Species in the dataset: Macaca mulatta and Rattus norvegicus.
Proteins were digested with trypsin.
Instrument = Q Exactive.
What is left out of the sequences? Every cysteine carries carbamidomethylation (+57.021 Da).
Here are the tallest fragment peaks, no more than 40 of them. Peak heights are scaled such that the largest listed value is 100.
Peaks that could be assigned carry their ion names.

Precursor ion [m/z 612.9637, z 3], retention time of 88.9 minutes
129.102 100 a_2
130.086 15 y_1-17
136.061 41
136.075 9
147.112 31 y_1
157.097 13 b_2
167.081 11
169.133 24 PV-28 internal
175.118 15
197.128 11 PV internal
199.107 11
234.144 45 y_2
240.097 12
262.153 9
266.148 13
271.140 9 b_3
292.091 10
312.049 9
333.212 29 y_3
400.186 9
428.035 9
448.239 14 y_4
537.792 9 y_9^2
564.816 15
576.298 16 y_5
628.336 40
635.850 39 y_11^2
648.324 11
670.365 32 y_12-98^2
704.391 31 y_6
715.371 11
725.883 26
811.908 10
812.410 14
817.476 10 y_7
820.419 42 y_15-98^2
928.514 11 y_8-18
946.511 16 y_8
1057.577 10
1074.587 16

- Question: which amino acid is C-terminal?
  Lysine, written K.

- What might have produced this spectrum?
  1. VGNES[+79.9663]PVQELKQDVSK [0.99]

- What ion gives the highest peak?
  The identity of the m/z 129.102 peak is a_2: the first 2 residues (VG), charge 1+, minus CO.

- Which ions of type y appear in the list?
  y1, y2, y3, y4, y5, y6, y7, y8, y9 and y11.

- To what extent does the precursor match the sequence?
  Calc. m/z 612.9628, error +1.4 ppm.

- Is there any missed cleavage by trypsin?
  1, namely after K11.